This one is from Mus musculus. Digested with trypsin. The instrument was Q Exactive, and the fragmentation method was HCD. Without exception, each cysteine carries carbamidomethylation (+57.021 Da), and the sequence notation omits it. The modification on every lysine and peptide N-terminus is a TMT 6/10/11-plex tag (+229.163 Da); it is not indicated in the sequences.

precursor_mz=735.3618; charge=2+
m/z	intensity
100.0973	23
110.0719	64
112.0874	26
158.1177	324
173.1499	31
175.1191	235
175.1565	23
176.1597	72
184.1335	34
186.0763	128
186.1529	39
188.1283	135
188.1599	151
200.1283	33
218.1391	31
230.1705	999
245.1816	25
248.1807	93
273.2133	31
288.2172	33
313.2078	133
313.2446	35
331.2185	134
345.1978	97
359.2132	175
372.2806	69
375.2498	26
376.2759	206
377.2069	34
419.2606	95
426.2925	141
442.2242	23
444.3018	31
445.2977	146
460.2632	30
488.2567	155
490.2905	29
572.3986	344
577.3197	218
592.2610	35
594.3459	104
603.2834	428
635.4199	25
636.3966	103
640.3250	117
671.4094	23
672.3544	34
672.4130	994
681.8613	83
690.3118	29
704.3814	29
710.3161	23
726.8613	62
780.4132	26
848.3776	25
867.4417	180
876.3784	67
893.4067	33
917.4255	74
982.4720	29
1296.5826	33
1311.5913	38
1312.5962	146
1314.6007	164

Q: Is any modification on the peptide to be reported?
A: Yes - dioxidation on W7.

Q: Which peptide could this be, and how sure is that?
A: EEDSGEW[Dioxidation]K (0.90)

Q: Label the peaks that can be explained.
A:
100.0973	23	?
110.0719	64	?
112.0874	26	?
158.1177	324	?
173.1499	31	?
175.1191	235	?
175.1565	23	?
176.1597	72	?
184.1335	34	?
186.0763	128	?
186.1529	39	?
188.1283	135	?
188.1599	151	?
200.1283	33	?
218.1391	31	?
230.1705	999	whole tag
245.1816	25	?
248.1807	93	?
273.2133	31	?
288.2172	33	?
313.2078	133	?
313.2446	35	?
331.2185	134	a1
345.1978	97	?
359.2132	175	b1
372.2806	69	?
375.2498	26	?
376.2759	206	y1
377.2069	34	?
419.2606	95	?
426.2925	141	?
442.2242	23	?
444.3018	31	?
445.2977	146	?
460.2632	30	a2
488.2567	155	b2
490.2905	29	?
572.3986	344	?
577.3197	218	y2-17
592.2610	35	?
594.3459	104	y2
603.2834	428	b3
635.4199	25	?
636.3966	103	?
640.3250	117	?
671.4094	23	?
672.3544	34	?
672.4130	994	?
681.8613	83	?
690.3118	29	b4
704.3814	29	?
710.3161	23	?
726.8613	62	?
780.4132	26	y4
848.3776	25	?
867.4417	180	y5
876.3784	67	b6
893.4067	33	?
917.4255	74	?
982.4720	29	y6
1296.5826	33	?
1311.5913	38	?
1312.5962	146	?
1314.6007	164	?

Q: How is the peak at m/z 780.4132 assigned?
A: The peak at m/z 780.4132 belongs to y4, i.e. the last 4 residues (GEWK), charge 1+.

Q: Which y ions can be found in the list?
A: y1, y2, y4, y5 and y6.